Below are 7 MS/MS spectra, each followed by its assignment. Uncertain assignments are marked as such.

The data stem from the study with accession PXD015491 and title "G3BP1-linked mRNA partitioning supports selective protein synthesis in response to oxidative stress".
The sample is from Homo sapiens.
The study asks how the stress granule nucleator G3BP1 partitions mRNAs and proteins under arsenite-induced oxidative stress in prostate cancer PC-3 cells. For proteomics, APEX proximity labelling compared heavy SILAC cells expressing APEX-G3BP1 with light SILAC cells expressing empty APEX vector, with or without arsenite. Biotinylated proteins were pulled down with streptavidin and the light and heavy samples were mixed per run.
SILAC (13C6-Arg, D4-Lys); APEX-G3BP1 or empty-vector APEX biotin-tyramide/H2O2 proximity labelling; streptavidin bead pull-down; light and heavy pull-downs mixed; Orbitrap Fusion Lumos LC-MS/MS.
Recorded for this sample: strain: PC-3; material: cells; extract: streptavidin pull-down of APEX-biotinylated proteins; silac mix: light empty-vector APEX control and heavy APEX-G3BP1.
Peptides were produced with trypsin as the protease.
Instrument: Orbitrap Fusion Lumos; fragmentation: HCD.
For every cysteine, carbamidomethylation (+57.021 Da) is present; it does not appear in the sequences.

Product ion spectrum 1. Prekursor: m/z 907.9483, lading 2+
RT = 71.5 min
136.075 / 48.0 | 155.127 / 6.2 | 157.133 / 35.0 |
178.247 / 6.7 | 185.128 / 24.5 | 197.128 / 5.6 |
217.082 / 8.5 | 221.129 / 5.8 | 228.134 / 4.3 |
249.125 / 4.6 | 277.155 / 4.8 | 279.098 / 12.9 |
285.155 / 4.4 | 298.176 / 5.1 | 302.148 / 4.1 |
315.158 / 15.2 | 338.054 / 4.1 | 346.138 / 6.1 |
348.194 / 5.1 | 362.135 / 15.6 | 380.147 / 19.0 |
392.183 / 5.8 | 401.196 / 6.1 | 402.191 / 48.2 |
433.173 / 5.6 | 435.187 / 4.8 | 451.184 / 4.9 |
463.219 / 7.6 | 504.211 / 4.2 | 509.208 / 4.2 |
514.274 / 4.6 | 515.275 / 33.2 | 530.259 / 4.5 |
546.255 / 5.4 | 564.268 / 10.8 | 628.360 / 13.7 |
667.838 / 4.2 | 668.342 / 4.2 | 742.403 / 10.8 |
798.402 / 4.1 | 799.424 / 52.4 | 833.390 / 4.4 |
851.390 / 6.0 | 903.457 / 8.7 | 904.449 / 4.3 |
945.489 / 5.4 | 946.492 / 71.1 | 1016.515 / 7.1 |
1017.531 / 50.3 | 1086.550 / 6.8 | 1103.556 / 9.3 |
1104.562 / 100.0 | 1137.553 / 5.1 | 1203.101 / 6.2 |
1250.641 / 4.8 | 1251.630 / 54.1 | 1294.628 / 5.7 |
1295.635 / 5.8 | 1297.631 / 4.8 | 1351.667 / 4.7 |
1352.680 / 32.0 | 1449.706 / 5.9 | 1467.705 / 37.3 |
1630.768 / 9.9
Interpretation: ALYDTFSAFGNILSCK[Label:13C(6)15N(2)] - confident, 99%
Interpreted peaks:
136.075 / 48.0 [imm Y] | 155.127 / 6.2 [y1] | 157.133 / 35.0 [a2] |
178.247 / 6.7 [n/a] | 185.128 / 24.5 [b2] | 197.128 / 5.6 [n/a] |
217.082 / 8.5 [internal DT] | 221.129 / 5.8 [internal TF-CO] | 228.134 / 4.3 [internal NI] |
249.125 / 4.6 [internal TF] | 277.155 / 4.8 [internal LY] | 279.098 / 12.9 [internal YD] |
285.155 / 4.4 [internal GNI] | 298.176 / 5.1 [n/a] | 302.148 / 4.1 [n/a] |
315.158 / 15.2 [y2] | 338.054 / 4.1 [n/a] | 346.138 / 6.1 [n/a] |
348.194 / 5.1 [b3] | 362.135 / 15.6 [internal YDT-H2O] | 380.147 / 19.0 [internal YDT] |
392.183 / 5.8 [internal LYD] | 401.196 / 6.1 [n/a] | 402.191 / 48.2 [y3] |
433.173 / 5.6 [n/a] | 435.187 / 4.8 [n/a] | 451.184 / 4.9 [internal DTFS] |
463.219 / 7.6 [b4] | 504.211 / 4.2 [n/a] | 509.208 / 4.2 [n/a] |
514.274 / 4.6 [n/a] | 515.275 / 33.2 [y4] | 530.259 / 4.5 [n/a] |
546.255 / 5.4 [b5-H2O] | 564.268 / 10.8 [b5] | 628.360 / 13.7 [y5] |
667.838 / 4.2 [y12-H2O^2] | 668.342 / 4.2 [y12-H2O^2+i] | 742.403 / 10.8 [y6] |
798.402 / 4.1 [n/a] | 799.424 / 52.4 [y7] | 833.390 / 4.4 [n/a] |
851.390 / 6.0 [b8-H2O] | 903.457 / 8.7 [n/a] | 904.449 / 4.3 [n/a] |
945.489 / 5.4 [n/a] | 946.492 / 71.1 [y8] | 1016.515 / 7.1 [n/a] |
1017.531 / 50.3 [y9] | 1086.550 / 6.8 [y10-H2O] | 1103.556 / 9.3 [n/a] |
1104.562 / 100.0 [y10] | 1137.553 / 5.1 [n/a] | 1203.101 / 6.2 [n/a] |
1250.641 / 4.8 [n/a] | 1251.630 / 54.1 [y11] | 1294.628 / 5.7 [n/a] |
1295.635 / 5.8 [n/a] | 1297.631 / 4.8 [n/a] | 1351.667 / 4.7 [n/a] |
1352.680 / 32.0 [y12] | 1449.706 / 5.9 [y13-H2O] | 1467.705 / 37.3 [y13] |
1630.768 / 9.9 [y14]

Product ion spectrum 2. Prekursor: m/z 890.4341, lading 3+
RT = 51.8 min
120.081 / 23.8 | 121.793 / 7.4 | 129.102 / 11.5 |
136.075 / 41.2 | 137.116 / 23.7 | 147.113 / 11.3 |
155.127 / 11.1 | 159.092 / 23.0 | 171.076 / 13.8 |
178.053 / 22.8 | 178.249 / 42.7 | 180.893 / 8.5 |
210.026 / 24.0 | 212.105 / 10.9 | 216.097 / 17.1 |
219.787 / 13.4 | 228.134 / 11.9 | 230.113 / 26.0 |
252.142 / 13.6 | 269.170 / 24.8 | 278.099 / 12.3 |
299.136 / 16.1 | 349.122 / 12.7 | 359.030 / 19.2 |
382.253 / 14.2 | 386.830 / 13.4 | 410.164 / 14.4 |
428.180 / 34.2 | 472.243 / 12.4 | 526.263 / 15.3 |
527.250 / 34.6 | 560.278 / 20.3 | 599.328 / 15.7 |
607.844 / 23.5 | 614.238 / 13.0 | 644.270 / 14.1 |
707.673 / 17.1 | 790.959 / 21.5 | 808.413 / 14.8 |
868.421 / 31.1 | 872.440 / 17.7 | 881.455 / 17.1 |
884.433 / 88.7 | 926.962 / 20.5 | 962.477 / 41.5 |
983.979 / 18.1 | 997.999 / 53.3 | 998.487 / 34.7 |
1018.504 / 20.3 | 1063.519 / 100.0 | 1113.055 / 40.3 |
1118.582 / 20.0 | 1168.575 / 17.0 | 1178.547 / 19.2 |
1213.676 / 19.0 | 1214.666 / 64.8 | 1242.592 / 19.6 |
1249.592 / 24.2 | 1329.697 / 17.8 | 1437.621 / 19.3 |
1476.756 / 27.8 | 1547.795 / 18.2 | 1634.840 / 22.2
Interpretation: QSTQVMAASMSAFDPLK[Label:13C(6)15N(2)]NQDEINK[Label:13C(6)15N(2)] - confident, 99%
Protein's organism: Homo sapiens
Interpreted peaks:
120.081 / 23.8 [imm F] | 121.793 / 7.4 [n/a] | 129.102 / 11.5 [n/a] |
136.075 / 41.2 [n/a] | 137.116 / 23.7 [y1-H2O] | 147.113 / 11.3 [n/a] |
155.127 / 11.1 [y1] | 159.092 / 23.0 [n/a] | 171.076 / 13.8 [n/a] |
178.053 / 22.8 [n/a] | 178.249 / 42.7 [n/a] | 180.893 / 8.5 [n/a] |
210.026 / 24.0 [n/a] | 212.105 / 10.9 [internal TQ-H2O] | 216.097 / 17.1 [b2] |
219.787 / 13.4 [n/a] | 228.134 / 11.9 [internal QV] | 230.113 / 26.0 [internal TQ] |
252.142 / 13.6 [y2-NH3] | 269.170 / 24.8 [y2] | 278.099 / 12.3 [n/a] |
299.136 / 16.1 [b3-H2O] | 349.122 / 12.7 [n/a] | 359.030 / 19.2 [n/a] |
382.253 / 14.2 [y3] | 386.830 / 13.4 [n/a] | 410.164 / 14.4 [n/a] |
428.180 / 34.2 [b4-NH3] | 472.243 / 12.4 [n/a] | 526.263 / 15.3 [b5-H2O] |
527.250 / 34.6 [b5-NH3] | 560.278 / 20.3 [n/a] | 599.328 / 15.7 [y10-NH3^2] |
607.844 / 23.5 [y10^2] | 614.238 / 13.0 [n/a] | 644.270 / 14.1 [n/a] |
707.673 / 17.1 [n/a] | 790.959 / 21.5 [n/a] | 808.413 / 14.8 [n/a] |
868.421 / 31.1 [y7] | 872.440 / 17.7 [n/a] | 881.455 / 17.1 [n/a] |
884.433 / 88.7 [precursor-H2O^3] | 926.962 / 20.5 [y16^2] | 962.477 / 41.5 [y17^2] |
983.979 / 18.1 [n/a] | 997.999 / 53.3 [y18^2] | 998.487 / 34.7 [n/a] |
1018.504 / 20.3 [n/a] | 1063.519 / 100.0 [y19^2] | 1113.055 / 40.3 [y20^2] |
1118.582 / 20.0 [n/a] | 1168.575 / 17.0 [y21-NH3^2] | 1178.547 / 19.2 [n/a] |
1213.676 / 19.0 [n/a] | 1214.666 / 64.8 [y10] | 1242.592 / 19.6 [n/a] |
1249.592 / 24.2 [b23-NH3^2] | 1329.697 / 17.8 [y11] | 1437.621 / 19.3 [b14-H2O] |
1476.756 / 27.8 [y12] | 1547.795 / 18.2 [y13] | 1634.840 / 22.2 [y14]

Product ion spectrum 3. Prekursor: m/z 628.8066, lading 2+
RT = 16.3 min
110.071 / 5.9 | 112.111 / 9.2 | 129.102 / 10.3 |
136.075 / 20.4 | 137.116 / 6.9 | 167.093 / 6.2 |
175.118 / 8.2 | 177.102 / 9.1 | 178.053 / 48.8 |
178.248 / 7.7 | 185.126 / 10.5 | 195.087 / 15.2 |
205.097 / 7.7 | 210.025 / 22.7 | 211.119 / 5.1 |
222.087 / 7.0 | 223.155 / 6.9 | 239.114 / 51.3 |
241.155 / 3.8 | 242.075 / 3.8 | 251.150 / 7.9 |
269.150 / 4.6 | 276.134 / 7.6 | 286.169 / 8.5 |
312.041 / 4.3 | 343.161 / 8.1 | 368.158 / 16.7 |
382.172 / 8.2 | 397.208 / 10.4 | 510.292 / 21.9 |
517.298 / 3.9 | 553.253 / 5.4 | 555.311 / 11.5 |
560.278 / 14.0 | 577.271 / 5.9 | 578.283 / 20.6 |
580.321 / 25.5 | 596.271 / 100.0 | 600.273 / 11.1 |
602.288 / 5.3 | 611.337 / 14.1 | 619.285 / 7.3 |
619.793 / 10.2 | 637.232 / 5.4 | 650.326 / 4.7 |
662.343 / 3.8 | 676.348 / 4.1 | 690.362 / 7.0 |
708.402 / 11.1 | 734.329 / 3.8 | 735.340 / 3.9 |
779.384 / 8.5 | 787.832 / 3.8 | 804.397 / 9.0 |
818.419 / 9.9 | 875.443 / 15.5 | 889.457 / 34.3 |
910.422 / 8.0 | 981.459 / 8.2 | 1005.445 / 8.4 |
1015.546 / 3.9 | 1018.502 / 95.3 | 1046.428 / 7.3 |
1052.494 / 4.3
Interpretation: THEAQIQE[Methyl]MR - leaning, 80%
Interpreted peaks:
110.071 / 5.9 [imm H] | 112.111 / 9.2 [n/a] | 129.102 / 10.3 [n/a] |
136.075 / 20.4 [n/a] | 137.116 / 6.9 [n/a] | 167.093 / 6.2 [n/a] |
175.118 / 8.2 [y1] | 177.102 / 9.1 [n/a] | 178.053 / 48.8 [n/a] |
178.248 / 7.7 [n/a] | 185.126 / 10.5 [n/a] | 195.087 / 15.2 [n/a] |
205.097 / 7.7 [n/a] | 210.025 / 22.7 [n/a] | 211.119 / 5.1 [a2] |
222.087 / 7.0 [n/a] | 223.155 / 6.9 [n/a] | 239.114 / 51.3 [b2] |
241.155 / 3.8 [n/a] | 242.075 / 3.8 [n/a] | 251.150 / 7.9 [n/a] |
269.150 / 4.6 [n/a] | 276.134 / 7.6 [n/a] | 286.169 / 8.5 [n/a] |
312.041 / 4.3 [n/a] | 343.161 / 8.1 [n/a] | 368.158 / 16.7 [b3] |
382.172 / 8.2 [n/a] | 397.208 / 10.4 [n/a] | 510.292 / 21.9 [n/a] |
517.298 / 3.9 [n/a] | 553.253 / 5.4 [n/a] | 555.311 / 11.5 [n/a] |
560.278 / 14.0 [n/a] | 577.271 / 5.9 [y4] | 578.283 / 20.6 [y9^2] |
580.321 / 25.5 [n/a] | 596.271 / 100.0 [n/a] | 600.273 / 11.1 [n/a] |
602.288 / 5.3 [n/a] | 611.337 / 14.1 [n/a] | 619.285 / 7.3 [n/a] |
619.793 / 10.2 [precursor-H2O^2] | 637.232 / 5.4 [n/a] | 650.326 / 4.7 [n/a] |
662.343 / 3.8 [n/a] | 676.348 / 4.1 [n/a] | 690.362 / 7.0 [y5] |
708.402 / 11.1 [n/a] | 734.329 / 3.8 [n/a] | 735.340 / 3.9 [n/a] |
779.384 / 8.5 [n/a] | 787.832 / 3.8 [n/a] | 804.397 / 9.0 [n/a] |
818.419 / 9.9 [y6] | 875.443 / 15.5 [n/a] | 889.457 / 34.3 [y7] |
910.422 / 8.0 [n/a] | 981.459 / 8.2 [n/a] | 1005.445 / 8.4 [n/a] |
1015.546 / 3.9 [n/a] | 1018.502 / 95.3 [y8] | 1046.428 / 7.3 [n/a] |
1052.494 / 4.3 [n/a]

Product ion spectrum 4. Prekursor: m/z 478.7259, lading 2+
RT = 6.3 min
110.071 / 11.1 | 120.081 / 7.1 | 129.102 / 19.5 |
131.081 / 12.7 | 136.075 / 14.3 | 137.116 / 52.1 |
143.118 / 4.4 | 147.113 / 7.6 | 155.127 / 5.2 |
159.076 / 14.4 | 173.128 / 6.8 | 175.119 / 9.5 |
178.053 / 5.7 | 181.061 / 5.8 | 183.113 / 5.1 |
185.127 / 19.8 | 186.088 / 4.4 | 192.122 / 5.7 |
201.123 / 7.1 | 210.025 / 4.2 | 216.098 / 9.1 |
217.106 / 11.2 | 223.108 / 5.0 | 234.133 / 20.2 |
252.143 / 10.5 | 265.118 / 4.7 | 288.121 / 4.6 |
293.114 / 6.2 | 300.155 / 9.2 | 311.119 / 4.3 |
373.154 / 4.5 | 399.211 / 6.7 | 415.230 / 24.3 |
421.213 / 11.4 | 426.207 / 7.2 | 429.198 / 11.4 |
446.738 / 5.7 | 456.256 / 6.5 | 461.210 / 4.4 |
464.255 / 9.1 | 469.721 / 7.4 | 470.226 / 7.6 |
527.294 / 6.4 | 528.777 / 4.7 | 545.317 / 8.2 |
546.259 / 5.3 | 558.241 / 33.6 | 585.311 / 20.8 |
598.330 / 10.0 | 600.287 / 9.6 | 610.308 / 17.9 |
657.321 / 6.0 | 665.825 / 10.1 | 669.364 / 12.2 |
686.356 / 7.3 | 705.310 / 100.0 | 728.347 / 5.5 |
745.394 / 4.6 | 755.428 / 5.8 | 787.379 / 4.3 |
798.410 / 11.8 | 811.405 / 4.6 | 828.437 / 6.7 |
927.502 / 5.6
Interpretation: DK[Label:13C(6)15N(2)]FEEDR[Label:13C(6)15N(4)] - confident, 99%
Protein's organism: Homo sapiens
Interpreted peaks:
110.071 / 11.1 [n/a] | 120.081 / 7.1 [imm F] | 129.102 / 19.5 [n/a] |
131.081 / 12.7 [n/a] | 136.075 / 14.3 [n/a] | 137.116 / 52.1 [n/a] |
143.118 / 4.4 [n/a] | 147.113 / 7.6 [n/a] | 155.127 / 5.2 [n/a] |
159.076 / 14.4 [n/a] | 173.128 / 6.8 [n/a] | 175.119 / 9.5 [n/a] |
178.053 / 5.7 [n/a] | 181.061 / 5.8 [n/a] | 183.113 / 5.1 [n/a] |
185.127 / 19.8 [y1] | 186.088 / 4.4 [n/a] | 192.122 / 5.7 [n/a] |
201.123 / 7.1 [n/a] | 210.025 / 4.2 [n/a] | 216.098 / 9.1 [n/a] |
217.106 / 11.2 [n/a] | 223.108 / 5.0 [n/a] | 234.133 / 20.2 [b2-H2O] |
252.143 / 10.5 [b2] | 265.118 / 4.7 [n/a] | 288.121 / 4.6 [n/a] |
293.114 / 6.2 [n/a] | 300.155 / 9.2 [y2] | 311.119 / 4.3 [n/a] |
373.154 / 4.5 [n/a] | 399.211 / 6.7 [b3] | 415.230 / 24.3 [n/a] |
421.213 / 11.4 [y6^2] | 426.207 / 7.2 [n/a] | 429.198 / 11.4 [y3] |
446.738 / 5.7 [n/a] | 456.256 / 6.5 [n/a] | 461.210 / 4.4 [n/a] |
464.255 / 9.1 [n/a] | 469.721 / 7.4 [precursor-H2O^2] | 470.226 / 7.6 [precursor-H2O^2+i] |
527.294 / 6.4 [n/a] | 528.777 / 4.7 [n/a] | 545.317 / 8.2 [n/a] |
546.259 / 5.3 [n/a] | 558.241 / 33.6 [y4] | 585.311 / 20.8 [n/a] |
598.330 / 10.0 [n/a] | 600.287 / 9.6 [n/a] | 610.308 / 17.9 [n/a] |
657.321 / 6.0 [n/a] | 665.825 / 10.1 [n/a] | 669.364 / 12.2 [n/a] |
686.356 / 7.3 [n/a] | 705.310 / 100.0 [y5] | 728.347 / 5.5 [n/a] |
745.394 / 4.6 [n/a] | 755.428 / 5.8 [n/a] | 787.379 / 4.3 [n/a] |
798.410 / 11.8 [n/a] | 811.405 / 4.6 [n/a] | 828.437 / 6.7 [n/a] |
927.502 / 5.6 [n/a]

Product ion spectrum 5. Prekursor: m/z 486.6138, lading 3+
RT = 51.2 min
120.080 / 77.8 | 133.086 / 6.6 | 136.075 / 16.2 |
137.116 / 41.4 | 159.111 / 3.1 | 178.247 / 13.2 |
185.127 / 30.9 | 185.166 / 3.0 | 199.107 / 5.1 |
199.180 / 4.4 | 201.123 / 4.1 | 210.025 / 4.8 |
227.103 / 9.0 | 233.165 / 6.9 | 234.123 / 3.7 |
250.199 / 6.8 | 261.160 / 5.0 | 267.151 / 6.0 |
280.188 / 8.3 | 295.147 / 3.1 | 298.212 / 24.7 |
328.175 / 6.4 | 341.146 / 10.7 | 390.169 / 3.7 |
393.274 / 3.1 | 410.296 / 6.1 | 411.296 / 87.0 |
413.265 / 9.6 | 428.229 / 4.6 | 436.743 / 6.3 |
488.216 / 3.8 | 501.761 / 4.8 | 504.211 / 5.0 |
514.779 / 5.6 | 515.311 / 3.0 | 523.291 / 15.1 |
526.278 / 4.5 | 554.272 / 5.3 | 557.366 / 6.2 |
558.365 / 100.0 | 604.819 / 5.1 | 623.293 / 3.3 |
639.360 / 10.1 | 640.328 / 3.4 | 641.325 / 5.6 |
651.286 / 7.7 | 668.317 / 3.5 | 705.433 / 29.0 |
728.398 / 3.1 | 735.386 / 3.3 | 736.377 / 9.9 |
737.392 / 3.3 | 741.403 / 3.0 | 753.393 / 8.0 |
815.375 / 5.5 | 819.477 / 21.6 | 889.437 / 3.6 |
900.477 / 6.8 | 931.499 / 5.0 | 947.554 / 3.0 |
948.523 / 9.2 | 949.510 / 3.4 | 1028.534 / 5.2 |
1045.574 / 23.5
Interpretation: IK[Label:13C(6)15N(2)]YPENFFLLR[Label:13C(6)15N(4)] - confident, 99%
Interpreted peaks:
120.080 / 77.8 [imm F] | 133.086 / 6.6 [n/a] | 136.075 / 16.2 [imm Y] |
137.116 / 41.4 [n/a] | 159.111 / 3.1 [n/a] | 178.247 / 13.2 [n/a] |
185.127 / 30.9 [y1] | 185.166 / 3.0 [n/a] | 199.107 / 5.1 [internal PE-CO] |
199.180 / 4.4 [n/a] | 201.123 / 4.1 [n/a] | 210.025 / 4.8 [n/a] |
227.103 / 9.0 [internal PE] | 233.165 / 6.9 [internal FL-CO] | 234.123 / 3.7 [n/a] |
250.199 / 6.8 [b2] | 261.160 / 5.0 [internal FL] | 267.151 / 6.0 [internal FF-CO] |
280.188 / 8.3 [n/a] | 295.147 / 3.1 [internal FF] | 298.212 / 24.7 [y2] |
328.175 / 6.4 [n/a] | 341.146 / 10.7 [internal PEN] | 390.169 / 3.7 [internal YPE] |
393.274 / 3.1 [n/a] | 410.296 / 6.1 [n/a] | 411.296 / 87.0 [y3] |
413.265 / 9.6 [b3] | 428.229 / 4.6 [n/a] | 436.743 / 6.3 [n/a] |
488.216 / 3.8 [internal PENF] | 501.761 / 4.8 [n/a] | 504.211 / 5.0 [internal YPEN] |
514.779 / 5.6 [y8-NH3^2] | 515.311 / 3.0 [n/a] | 523.291 / 15.1 [y8^2] |
526.278 / 4.5 [internal K[Label:13C(6)15N(2)]YPE] | 554.272 / 5.3 [n/a] | 557.366 / 6.2 [n/a] |
558.365 / 100.0 [y4] | 604.819 / 5.1 [y9^2] | 623.293 / 3.3 [n/a] |
639.360 / 10.1 [b5] | 640.328 / 3.4 [n/a] | 641.325 / 5.6 [n/a] |
651.286 / 7.7 [n/a] | 668.317 / 3.5 [n/a] | 705.433 / 29.0 [y5] |
728.398 / 3.1 [n/a] | 735.386 / 3.3 [b6-H2O] | 736.377 / 9.9 [b6-NH3] |
737.392 / 3.3 [n/a] | 741.403 / 3.0 [n/a] | 753.393 / 8.0 [n/a] |
815.375 / 5.5 [n/a] | 819.477 / 21.6 [y6] | 889.437 / 3.6 [n/a] |
900.477 / 6.8 [b7] | 931.499 / 5.0 [y7-NH3] | 947.554 / 3.0 [n/a] |
948.523 / 9.2 [y7] | 949.510 / 3.4 [n/a] | 1028.534 / 5.2 [n/a] |
1045.574 / 23.5 [y8]

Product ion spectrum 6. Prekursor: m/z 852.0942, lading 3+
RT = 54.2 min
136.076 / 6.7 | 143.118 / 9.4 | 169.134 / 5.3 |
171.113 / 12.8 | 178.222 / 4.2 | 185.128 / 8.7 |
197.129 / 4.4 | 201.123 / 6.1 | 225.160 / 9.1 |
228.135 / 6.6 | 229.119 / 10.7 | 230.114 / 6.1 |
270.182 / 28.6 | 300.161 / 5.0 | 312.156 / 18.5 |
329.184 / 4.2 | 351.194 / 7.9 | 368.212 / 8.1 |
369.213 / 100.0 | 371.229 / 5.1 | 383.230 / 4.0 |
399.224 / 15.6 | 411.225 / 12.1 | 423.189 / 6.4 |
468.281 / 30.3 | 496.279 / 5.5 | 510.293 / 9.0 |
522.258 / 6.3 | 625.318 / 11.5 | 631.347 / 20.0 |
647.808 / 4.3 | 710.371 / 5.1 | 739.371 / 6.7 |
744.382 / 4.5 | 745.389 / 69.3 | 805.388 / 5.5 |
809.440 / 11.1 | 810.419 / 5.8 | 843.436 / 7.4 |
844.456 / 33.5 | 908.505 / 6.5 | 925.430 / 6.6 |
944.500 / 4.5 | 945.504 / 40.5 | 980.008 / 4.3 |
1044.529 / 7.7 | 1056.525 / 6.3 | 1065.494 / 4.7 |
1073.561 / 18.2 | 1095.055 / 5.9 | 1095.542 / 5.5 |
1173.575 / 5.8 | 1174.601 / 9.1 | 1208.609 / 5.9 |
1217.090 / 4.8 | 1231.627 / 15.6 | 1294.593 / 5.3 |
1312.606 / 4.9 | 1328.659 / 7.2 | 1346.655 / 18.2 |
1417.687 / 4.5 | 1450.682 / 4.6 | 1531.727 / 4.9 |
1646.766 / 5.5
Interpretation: GLVEPVDVVDNADGTQTVNYVPSR[Label:13C(6)15N(4)] - confident, 99%
Protein's organism: Homo sapiens
Interpreted peaks:
136.076 / 6.7 [imm Y] | 143.118 / 9.4 [a2] | 169.134 / 5.3 [internal PV-CO] |
171.113 / 12.8 [b2] | 178.222 / 4.2 [n/a] | 185.128 / 8.7 [y1] |
197.129 / 4.4 [internal PV] | 201.123 / 6.1 [internal TV] | 225.160 / 9.1 [n/a] |
228.135 / 6.6 [n/a] | 229.119 / 10.7 [internal VE] | 230.114 / 6.1 [internal TQ] |
270.182 / 28.6 [b3] | 300.161 / 5.0 [n/a] | 312.156 / 18.5 [internal PVD] |
329.184 / 4.2 [internal QTV] | 351.194 / 7.9 [n/a] | 368.212 / 8.1 [n/a] |
369.213 / 100.0 [y3] | 371.229 / 5.1 [a4] | 383.230 / 4.0 [n/a] |
399.224 / 15.6 [b4] | 411.225 / 12.1 [internal PVDV] | 423.189 / 6.4 [n/a] |
468.281 / 30.3 [y4] | 496.279 / 5.5 [b5] | 510.293 / 9.0 [internal PVDVV] |
522.258 / 6.3 [n/a] | 625.318 / 11.5 [internal PVDVVD] | 631.347 / 20.0 [y5] |
647.808 / 4.3 [n/a] | 710.371 / 5.1 [b7] | 739.371 / 6.7 [n/a] |
744.382 / 4.5 [n/a] | 745.389 / 69.3 [y6] | 805.388 / 5.5 [n/a] |
809.440 / 11.1 [b8] | 810.419 / 5.8 [n/a] | 843.436 / 7.4 [n/a] |
844.456 / 33.5 [y7] | 908.505 / 6.5 [b9] | 925.430 / 6.6 [n/a] |
944.500 / 4.5 [n/a] | 945.504 / 40.5 [y8] | 980.008 / 4.3 [n/a] |
1044.529 / 7.7 [n/a] | 1056.525 / 6.3 [y9-NH3] | 1065.494 / 4.7 [n/a] |
1073.561 / 18.2 [y9] | 1095.055 / 5.9 [n/a] | 1095.542 / 5.5 [n/a] |
1173.575 / 5.8 [n/a] | 1174.601 / 9.1 [y10] | 1208.609 / 5.9 [b12] |
1217.090 / 4.8 [n/a] | 1231.627 / 15.6 [y11] | 1294.593 / 5.3 [n/a] |
1312.606 / 4.9 [n/a] | 1328.659 / 7.2 [y12-H2O] | 1346.655 / 18.2 [y12] |
1417.687 / 4.5 [y13] | 1450.682 / 4.6 [n/a] | 1531.727 / 4.9 [y14] |
1646.766 / 5.5 [y15]

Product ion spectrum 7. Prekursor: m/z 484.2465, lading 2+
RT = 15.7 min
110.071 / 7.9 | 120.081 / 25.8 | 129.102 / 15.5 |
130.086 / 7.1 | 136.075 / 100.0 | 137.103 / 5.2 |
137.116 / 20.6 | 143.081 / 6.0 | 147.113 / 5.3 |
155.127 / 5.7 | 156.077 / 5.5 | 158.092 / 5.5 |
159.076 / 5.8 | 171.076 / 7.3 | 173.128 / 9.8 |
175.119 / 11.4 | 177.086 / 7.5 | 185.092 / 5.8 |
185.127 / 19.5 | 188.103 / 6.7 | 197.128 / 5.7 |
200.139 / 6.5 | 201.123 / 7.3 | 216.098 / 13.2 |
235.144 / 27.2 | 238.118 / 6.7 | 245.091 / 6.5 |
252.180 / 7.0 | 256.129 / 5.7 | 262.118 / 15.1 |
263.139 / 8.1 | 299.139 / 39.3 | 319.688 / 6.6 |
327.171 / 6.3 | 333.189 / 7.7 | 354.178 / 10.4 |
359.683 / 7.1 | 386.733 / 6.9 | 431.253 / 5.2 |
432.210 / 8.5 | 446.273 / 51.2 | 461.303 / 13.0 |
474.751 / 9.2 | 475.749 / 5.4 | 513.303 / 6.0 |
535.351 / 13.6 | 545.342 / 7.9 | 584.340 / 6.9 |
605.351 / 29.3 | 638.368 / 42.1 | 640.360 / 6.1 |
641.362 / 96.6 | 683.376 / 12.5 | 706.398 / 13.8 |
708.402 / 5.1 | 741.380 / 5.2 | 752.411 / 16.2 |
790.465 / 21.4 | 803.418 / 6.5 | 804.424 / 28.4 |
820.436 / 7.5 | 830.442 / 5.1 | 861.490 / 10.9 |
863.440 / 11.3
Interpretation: YYGAQTVR[Label:13C(6)15N(4)] - confident, 99%
Protein's organism: Homo sapiens
Interpreted peaks:
110.071 / 7.9 [n/a] | 120.081 / 25.8 [n/a] | 129.102 / 15.5 [n/a] |
130.086 / 7.1 [n/a] | 136.075 / 100.0 [imm Y] | 137.103 / 5.2 [n/a] |
137.116 / 20.6 [n/a] | 143.081 / 6.0 [n/a] | 147.113 / 5.3 [n/a] |
155.127 / 5.7 [n/a] | 156.077 / 5.5 [n/a] | 158.092 / 5.5 [n/a] |
159.076 / 5.8 [n/a] | 171.076 / 7.3 [n/a] | 173.128 / 9.8 [n/a] |
175.119 / 11.4 [n/a] | 177.086 / 7.5 [n/a] | 185.092 / 5.8 [n/a] |
185.127 / 19.5 [y1] | 188.103 / 6.7 [n/a] | 197.128 / 5.7 [n/a] |
200.139 / 6.5 [n/a] | 201.123 / 7.3 [n/a] | 216.098 / 13.2 [n/a] |
235.144 / 27.2 [n/a] | 238.118 / 6.7 [n/a] | 245.091 / 6.5 [n/a] |
252.180 / 7.0 [n/a] | 256.129 / 5.7 [n/a] | 262.118 / 15.1 [n/a] |
263.139 / 8.1 [n/a] | 299.139 / 39.3 [a2] | 319.688 / 6.6 [n/a] |
327.171 / 6.3 [n/a] | 333.189 / 7.7 [n/a] | 354.178 / 10.4 [n/a] |
359.683 / 7.1 [n/a] | 386.733 / 6.9 [n/a] | 431.253 / 5.2 [n/a] |
432.210 / 8.5 [n/a] | 446.273 / 51.2 [n/a] | 461.303 / 13.0 [n/a] |
474.751 / 9.2 [n/a] | 475.749 / 5.4 [n/a] | 513.303 / 6.0 [y4] |
535.351 / 13.6 [n/a] | 545.342 / 7.9 [n/a] | 584.340 / 6.9 [y5] |
605.351 / 29.3 [n/a] | 638.368 / 42.1 [n/a] | 640.360 / 6.1 [n/a] |
641.362 / 96.6 [y6] | 683.376 / 12.5 [n/a] | 706.398 / 13.8 [n/a] |
708.402 / 5.1 [n/a] | 741.380 / 5.2 [n/a] | 752.411 / 16.2 [n/a] |
790.465 / 21.4 [n/a] | 803.418 / 6.5 [n/a] | 804.424 / 28.4 [y7] |
820.436 / 7.5 [n/a] | 830.442 / 5.1 [n/a] | 861.490 / 10.9 [n/a] |
863.440 / 11.3 [n/a]